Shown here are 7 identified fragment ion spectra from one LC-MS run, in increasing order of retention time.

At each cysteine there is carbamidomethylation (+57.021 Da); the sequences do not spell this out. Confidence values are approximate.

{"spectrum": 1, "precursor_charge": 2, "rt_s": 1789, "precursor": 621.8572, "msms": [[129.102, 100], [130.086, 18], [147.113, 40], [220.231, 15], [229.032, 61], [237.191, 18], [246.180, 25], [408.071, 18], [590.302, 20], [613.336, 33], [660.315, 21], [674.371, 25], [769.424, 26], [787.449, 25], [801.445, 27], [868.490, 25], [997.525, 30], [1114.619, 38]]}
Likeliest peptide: KAQQLAEVEVK, 0.99
PTMs: none
Precursor error: +1.5 ppm
Taxon: Homo sapiens
Order not fixed by the main ion series: A2-Q4, A6-E7
Peak labels:
ion	m/z
y1-H2O	129.10
y1-NH3	130.09
y1	147.11
y2	246.18
p-NH3++	613.34
y6	674.37
b7	769.42
y7	787.45
b8	868.49
b9	997.53
y10	1114.62

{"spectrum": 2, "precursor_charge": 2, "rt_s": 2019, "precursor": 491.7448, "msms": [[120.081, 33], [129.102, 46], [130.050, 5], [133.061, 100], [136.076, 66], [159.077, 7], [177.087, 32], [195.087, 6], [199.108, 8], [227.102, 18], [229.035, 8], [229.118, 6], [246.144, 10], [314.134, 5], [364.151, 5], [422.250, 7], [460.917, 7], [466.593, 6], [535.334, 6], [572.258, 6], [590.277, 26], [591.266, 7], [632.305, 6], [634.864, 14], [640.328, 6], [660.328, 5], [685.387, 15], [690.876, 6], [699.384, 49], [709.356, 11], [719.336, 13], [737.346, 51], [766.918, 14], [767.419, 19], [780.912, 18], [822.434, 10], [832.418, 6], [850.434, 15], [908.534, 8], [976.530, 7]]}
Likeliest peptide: KSGTSEFLN, 0.90
PTMs: none
Precursor error: -1.7 ppm
Taxon: Homo sapiens
Order not fixed by the main ion series: K1-E6
Peak labels:
ion	m/z
immonium F	120.08
y1	133.06
int(GT)	159.08
b2-NH3	199.11
y2-NH3	229.12
y2	246.14
int(SEF)	364.15
b6	590.28
b7-H2O	719.34
b7	737.35
a8	822.43
b8-H2O	832.42
b8	850.43

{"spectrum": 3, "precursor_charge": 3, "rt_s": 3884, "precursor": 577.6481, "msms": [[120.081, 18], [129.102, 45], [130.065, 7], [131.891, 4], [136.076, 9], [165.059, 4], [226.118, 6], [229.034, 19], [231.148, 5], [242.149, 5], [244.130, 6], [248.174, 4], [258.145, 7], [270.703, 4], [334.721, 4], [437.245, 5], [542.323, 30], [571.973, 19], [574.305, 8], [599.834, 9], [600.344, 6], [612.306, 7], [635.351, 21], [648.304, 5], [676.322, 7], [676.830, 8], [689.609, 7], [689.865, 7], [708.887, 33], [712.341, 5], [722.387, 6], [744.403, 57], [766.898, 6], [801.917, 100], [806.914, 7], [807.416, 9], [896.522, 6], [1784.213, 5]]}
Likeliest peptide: KDAFADAVQRARQIAA, 0.90
PTMs: none
Precursor error: +0.1 ppm
Taxon: Homo sapiens
Order not fixed by the main ion series: A7-A16
Peak labels:
ion	m/z
immonium F	120.08
b2-H2O	226.12
int(QI)	242.15
b2	244.13
y10++	542.32
p-NH3+++	571.97
y11++	599.83
y12++	635.35
b6	648.30
y13++	708.89
y14++	744.40
y15++	801.92

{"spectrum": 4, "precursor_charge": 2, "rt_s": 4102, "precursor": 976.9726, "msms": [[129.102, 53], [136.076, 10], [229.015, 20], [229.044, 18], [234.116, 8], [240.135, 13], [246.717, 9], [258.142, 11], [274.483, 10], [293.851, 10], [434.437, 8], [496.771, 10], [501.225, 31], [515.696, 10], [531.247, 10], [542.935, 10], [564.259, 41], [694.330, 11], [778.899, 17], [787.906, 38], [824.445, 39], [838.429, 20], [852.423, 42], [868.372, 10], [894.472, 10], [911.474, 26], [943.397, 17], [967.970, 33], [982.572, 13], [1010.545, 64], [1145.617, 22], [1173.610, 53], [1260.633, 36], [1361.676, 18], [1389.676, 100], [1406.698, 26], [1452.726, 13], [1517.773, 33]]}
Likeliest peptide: [Acetyl]-ACARPLISVYSEKGESSG, 0.99
PTMs: acetylation on the N-terminus
Precursor error: -0.2 ppm
Taxon: Homo sapiens
Order not fixed by the main ion series: A1-R4, P5-I7, S16-G18
Peak labels:
ion	m/z
immonium Y	136.08
int(EK-H2O)	240.14
int(EK)	258.14
b9-H2O++	496.77
b4	501.23
y6	564.26
b6-NH3	694.33
b14-H2O++	778.90
b14++	787.91
b7	824.45
b15++	852.42
b8	911.47
y9	943.40
p-H2O++	967.97
b9	1010.55
a10	1145.62
b10	1173.61
b11	1260.63
a12	1361.68
b12	1389.68
y14	1452.73
b13	1517.77

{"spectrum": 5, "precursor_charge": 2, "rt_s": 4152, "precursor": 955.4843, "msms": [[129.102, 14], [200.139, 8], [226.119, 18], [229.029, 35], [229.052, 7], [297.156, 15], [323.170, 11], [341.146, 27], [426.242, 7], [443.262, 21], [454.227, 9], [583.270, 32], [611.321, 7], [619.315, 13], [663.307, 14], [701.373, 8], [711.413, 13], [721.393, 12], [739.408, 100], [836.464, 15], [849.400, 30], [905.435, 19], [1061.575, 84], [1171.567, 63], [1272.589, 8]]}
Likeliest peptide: KATAAPAGAPPQPQDLEFT, 0.90
PTMs: none
Precursor error: -2.1 ppm
Taxon: Homo sapiens
Order not fixed by the main ion series: K1-A2, T3-A5, P6-A9, P11-Q12, P13-T19
Peak labels:
ion	m/z
b2	200.14
int(PQ)	226.12
int(APAG)	297.16
int(PPQ)	323.17
int(PQD)	341.15
b5	443.26
int(PQDL)	454.23
int(PQDLE)	583.27
int(PPQPQD)	663.31
a9	711.41
b9	739.41
b10	836.46
y7	849.40
b12	1061.58
y10	1171.57

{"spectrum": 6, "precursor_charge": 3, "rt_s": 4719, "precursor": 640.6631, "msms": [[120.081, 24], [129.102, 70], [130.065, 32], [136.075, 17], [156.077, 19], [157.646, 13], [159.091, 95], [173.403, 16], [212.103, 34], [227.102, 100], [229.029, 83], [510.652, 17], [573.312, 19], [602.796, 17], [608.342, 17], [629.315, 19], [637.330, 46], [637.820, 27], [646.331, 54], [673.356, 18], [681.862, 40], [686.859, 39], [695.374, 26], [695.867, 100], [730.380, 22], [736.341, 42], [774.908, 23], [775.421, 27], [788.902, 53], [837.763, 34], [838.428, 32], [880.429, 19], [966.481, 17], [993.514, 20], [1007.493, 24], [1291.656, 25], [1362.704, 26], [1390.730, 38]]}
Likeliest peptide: KGWFGARVTNSSVWVEP, 0.90
PTMs: none
Precursor error: -0.8 ppm
Taxon: Homo sapiens
Order not fixed by the main ion series: K1-W3, F4-A6, R7-S12, E16-P17
Peak labels:
ion	m/z
immonium F	120.08
immonium W	159.09
y2-H2O	227.10
b6-H2O	629.32
y11++	637.33
b12-NH3++	637.82
b12++	646.33
b13-H2O++	686.86
b13++	695.87
y14++	774.91
b14++	788.90
b15++	838.43
b12	1291.66
b13	1390.73

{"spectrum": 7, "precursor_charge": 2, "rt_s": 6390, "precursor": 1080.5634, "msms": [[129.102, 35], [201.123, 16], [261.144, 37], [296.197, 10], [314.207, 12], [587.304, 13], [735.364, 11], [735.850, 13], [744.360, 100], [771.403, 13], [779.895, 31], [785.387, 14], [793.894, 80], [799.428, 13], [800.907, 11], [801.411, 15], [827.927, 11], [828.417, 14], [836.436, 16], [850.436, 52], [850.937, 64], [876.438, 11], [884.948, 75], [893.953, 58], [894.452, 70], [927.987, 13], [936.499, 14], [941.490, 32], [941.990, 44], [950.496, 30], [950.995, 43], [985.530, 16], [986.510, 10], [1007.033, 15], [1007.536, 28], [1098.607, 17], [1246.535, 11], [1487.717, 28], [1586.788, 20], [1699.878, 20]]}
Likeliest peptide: KIETELRDICNDVLSLLE, 0.90
PTMs: only the fixed ones
Precursor error: -1.0 ppm
Taxon: Homo sapiens
Order not fixed by the main ion series: K1-D8, C10-D12
Peak labels:
ion	m/z
int(LS)	201.12
y2	261.14
int(LSL-H2O)	296.20
int(LSL)	314.21
b12-NH3++	735.85
b12++	744.36
y13-H2O++	771.40
b13-NH3++	785.39
b13++	793.89
b14++	850.44
b14++ isotope	850.94
b15-H2O++	884.95
b15++	893.95
b15++ isotope	894.45
b16-H2O++	941.49
b16-NH3++	941.99
b16++	950.50
b16++ isotope	951.00
b8	985.53
b17++	1007.03
b17++ isotope	1007.54
b9	1098.61
b12	1487.72
b13	1586.79
b14	1699.88

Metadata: Sample species: Homo sapiens. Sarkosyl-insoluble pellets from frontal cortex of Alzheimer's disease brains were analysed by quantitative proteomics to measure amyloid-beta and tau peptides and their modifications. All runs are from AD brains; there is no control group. Recorded for this sample: material: frontal cortex; clinical group: Alzheimer's disease. Protein digestion was performed with Lys-N. The mass spectrometer used was Orbitrap Eclipse, with HCD as the fragmentation method.